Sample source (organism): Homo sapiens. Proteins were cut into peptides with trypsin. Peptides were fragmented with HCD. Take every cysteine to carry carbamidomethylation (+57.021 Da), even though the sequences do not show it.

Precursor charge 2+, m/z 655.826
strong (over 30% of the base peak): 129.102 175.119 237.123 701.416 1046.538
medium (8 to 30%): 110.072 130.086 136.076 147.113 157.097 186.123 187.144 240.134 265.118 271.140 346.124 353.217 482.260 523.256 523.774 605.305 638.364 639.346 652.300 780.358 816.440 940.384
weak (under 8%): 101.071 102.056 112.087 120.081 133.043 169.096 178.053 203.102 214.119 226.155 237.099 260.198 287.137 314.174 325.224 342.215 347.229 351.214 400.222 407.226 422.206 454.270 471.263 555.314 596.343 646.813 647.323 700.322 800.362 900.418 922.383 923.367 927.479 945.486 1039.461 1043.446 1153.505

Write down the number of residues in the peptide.
It contains 11 residues.

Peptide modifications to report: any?
No modifications to list.

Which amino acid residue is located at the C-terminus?
Residue: lysine (K).

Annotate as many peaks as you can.
imm(E) 102.056, y1-H2O 129.102, y1-NH3 130.086, imm(Y) 136.076, y1 147.113, a2 237.123, y2 260.198, b2 265.118, internal TED 346.124, y3 347.229, y6++ 351.214, y9++ 523.774, internal PKESI 555.314, y10++ 605.305, prec-H2O++ 646.813, prec-NH3++ 647.323, y6 701.416, y7 816.440, y8-H2O 927.479, y8 945.486, y9 1046.538

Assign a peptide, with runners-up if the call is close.
1. TYTEDPKESIK (99%)